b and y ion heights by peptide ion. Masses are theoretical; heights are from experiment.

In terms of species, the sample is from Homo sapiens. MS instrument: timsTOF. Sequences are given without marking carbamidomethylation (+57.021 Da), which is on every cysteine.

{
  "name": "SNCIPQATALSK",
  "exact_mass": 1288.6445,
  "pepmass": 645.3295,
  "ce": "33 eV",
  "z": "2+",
  "peak_mz": [202.082,362.113,418.266,475.197,519.314,590.351,718.409,815.462,928.546,943.430,1056.514,1088.577],
  "intensity": [36,68,69,36,26,26,34,100,23,59,24,33],
  "annotation": ["b2+","b3+","y4+","b4+","y5+","y6+","y7+","y8+","y9+","b9+","b10+","y10+"]
}

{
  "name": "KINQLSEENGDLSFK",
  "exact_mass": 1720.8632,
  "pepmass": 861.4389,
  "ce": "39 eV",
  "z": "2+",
  "peak_mz": [381.213,484.288,494.297,597.372,684.404,780.389,813.446,909.431,942.489,1038.474,1056.532,1125.506,1228.580],
  "intensity": [56,38,100,49,78,49,34,48,61,26,58,49,83],
  "annotation": ["y3+","b4+","y4+","b5+","b6+","y7+","b7+","y8+","b8+","y9+","b9+","y10+","b11+"]
}

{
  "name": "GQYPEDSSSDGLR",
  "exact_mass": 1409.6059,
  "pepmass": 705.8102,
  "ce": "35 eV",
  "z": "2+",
  "peak_mz": [345.224,446.203,634.315,721.348,836.374,1062.470,1225.533],
  "intensity": [100,60,47,28,83,40,28],
  "annotation": ["y3+","b4+","y6+","y7+","y8+","y10+","y11+"]
}

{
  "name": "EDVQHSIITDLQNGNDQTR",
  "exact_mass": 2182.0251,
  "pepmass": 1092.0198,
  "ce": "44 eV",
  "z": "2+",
  "peak_mz": [609.263,690.317,809.379,932.418,1261.577,1374.661],
  "intensity": [73,100,61,58,39,34],
  "annotation": ["b5+","y6+","b7+","y8+","y11+","y12+"]
}

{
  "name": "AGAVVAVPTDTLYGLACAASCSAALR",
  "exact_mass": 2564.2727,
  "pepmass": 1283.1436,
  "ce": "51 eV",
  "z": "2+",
  "peak_mz": [398.240,469.277,568.345,764.372,906.446,1066.477,1137.514],
  "intensity": [71,39,100,54,60,56,49],
  "annotation": ["b5+","b6+","b7+","y7+","y9+","y10+","y11+"]
}

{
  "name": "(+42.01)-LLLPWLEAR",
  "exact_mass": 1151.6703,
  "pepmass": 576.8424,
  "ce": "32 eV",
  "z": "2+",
  "peak_mz": [269.186,375.199,382.270,488.283,674.362,771.415,884.499,997.583],
  "intensity": [51,37,25,37,26,100,36,23],
  "annotation": ["b2+","y3+","b3+","y4+","y5+","y6+","y7+","y8+"]
}

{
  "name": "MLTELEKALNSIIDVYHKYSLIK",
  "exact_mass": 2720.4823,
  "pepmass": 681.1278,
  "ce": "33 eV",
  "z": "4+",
  "peak_mz": [245.132,423.225,444.769,526.300,575.835,633.348,672.366,689.890,789.948,846.970,888.530,903.512,916.481,939.030,1029.565,1051.594,1124.141,1188.662,1265.689,1378.773],
  "intensity": [38,46,59,100,67,63,52,63,23,63,31,44,65,46,25,53,65,18,26,33],
  "annotation": ["b2+","b7++","y7++","y8++","y9++","y10++","b12++","y11++","y13++","y14++","y7+","y15++","b8+","y16++","b9+","y8+","y19++","y20++","y10+","y11+"]
}

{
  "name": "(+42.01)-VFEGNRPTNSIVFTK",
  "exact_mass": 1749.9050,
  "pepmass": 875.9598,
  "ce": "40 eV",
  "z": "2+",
  "peak_mz": [395.229,475.219,494.297,607.381,745.363,1006.557,1057.506,1144.538,1257.622,1503.759,1604.807],
  "intensity": [59,100,66,52,70,83,68,76,34,49,44],
  "annotation": ["y3+","b4+","y4+","y5+","b6+","y9+","b9+","b10+","b11+","b13+","b14+"]
}

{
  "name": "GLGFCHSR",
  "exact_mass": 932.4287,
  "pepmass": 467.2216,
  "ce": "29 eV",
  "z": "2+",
  "peak_mz": [262.151,375.203,399.210,535.233,559.241,672.292,706.309,759.324,763.330,876.414],
  "intensity": [28,14,67,14,100,21,21,14,81,17],
  "annotation": ["y2+","b4+","y3+","b5+","y4+","b6+","y5+","b7+","y6+","y7+"]
}

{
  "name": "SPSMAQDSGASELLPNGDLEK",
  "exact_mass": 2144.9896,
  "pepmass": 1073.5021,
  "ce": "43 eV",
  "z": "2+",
  "peak_mz": [772.384,885.468,932.378,998.552,1148.452],
  "intensity": [39,66,100,27,38],
  "annotation": ["y7+","y8+","b10+","y9+","b12+"]
}

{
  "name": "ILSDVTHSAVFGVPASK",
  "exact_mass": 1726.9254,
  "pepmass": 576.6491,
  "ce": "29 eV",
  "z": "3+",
  "peak_mz": [227.175,234.145,402.235,429.234,550.298,558.325,600.822,705.393,707.870,712.383,751.386,804.461,807.928,875.499,924.479,962.531,1099.589,1200.637],
  "intensity": [69,36,82,42,100,33,80,52,32,39,66,20,55,36,31,41,66,25],
  "annotation": ["b2+","y2+","y4+","b4+","y11++","y6+","y12++","y7+","y14++","b14++","y15++","y8+","y16++","y9+","b9+","y10+","y11+","y12+"]
}